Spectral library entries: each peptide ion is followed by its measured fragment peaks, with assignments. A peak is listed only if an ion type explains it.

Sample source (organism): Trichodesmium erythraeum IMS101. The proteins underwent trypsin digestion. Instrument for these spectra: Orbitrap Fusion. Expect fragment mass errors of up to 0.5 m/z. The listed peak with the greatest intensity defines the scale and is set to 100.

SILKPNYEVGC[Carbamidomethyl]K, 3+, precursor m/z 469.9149
129.19	37	y1-H2O
136.14	15	Imm-Y
147.16	8	y1
173.13	100	a2
201.16	12	b2
307.17	8	y2
347.09	5	y3-NH3
364.18	20	y3
463.32	29	y4
483.67	12	y8++
547.76	6	y9++
574.28	5	y5-H2O
592.28	16	y5
653.40	6	b6
755.34	18	y6
756.37	9	y6 M+1
869.36	13	y7
949.43	6	y8-NH3
966.40	57	y8
967.46	32	y8 M+1
Posterior probability: 99%

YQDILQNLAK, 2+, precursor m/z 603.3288
147.06	44	y1
201.11	50	y2-NH3
292.11	49	b2
331.18	42	y3
407.12	50	b3
445.27	64	y4
573.25	46	y5
686.46	55	y6
733.38	64	a6
914.53	100	y8
Posterior probability: 99%